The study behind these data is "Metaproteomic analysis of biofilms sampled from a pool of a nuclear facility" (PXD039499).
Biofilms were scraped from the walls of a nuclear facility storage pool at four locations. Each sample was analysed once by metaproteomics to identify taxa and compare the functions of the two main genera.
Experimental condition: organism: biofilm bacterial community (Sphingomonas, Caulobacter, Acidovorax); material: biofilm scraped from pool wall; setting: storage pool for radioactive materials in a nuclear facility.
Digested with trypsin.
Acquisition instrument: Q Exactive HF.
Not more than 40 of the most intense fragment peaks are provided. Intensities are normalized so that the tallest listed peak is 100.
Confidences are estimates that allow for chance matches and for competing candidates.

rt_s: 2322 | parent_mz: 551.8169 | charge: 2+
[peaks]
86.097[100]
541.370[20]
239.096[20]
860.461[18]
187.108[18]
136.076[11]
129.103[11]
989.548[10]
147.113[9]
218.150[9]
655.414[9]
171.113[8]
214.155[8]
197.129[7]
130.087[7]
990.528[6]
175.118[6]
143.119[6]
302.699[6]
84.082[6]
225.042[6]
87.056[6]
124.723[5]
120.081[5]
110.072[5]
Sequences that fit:
1. IGNYNPLLAK, probability 0.99
Elemental formula: C51H83N13O14; Mass error: +0.9 ppm; Intensity explained: 66%; Measured neutral mass: 1101.619 Da; Residues whose order the peaks leave open: N3-Y4, P6-L8
Matched peaks: 84.082 -> immonium K-NH3, 86.097 -> immonium L/I, 87.056 -> immonium N, 129.103 -> y(1)-H2O, 130.087 -> y(1)-NH3, 136.076 -> immonium Y, 143.119 -> a(2), 147.113 -> y(1), 171.113 -> b(2), 218.150 -> y(2), 541.370 -> y(5), 655.414 -> y(6), 989.548 -> y(9)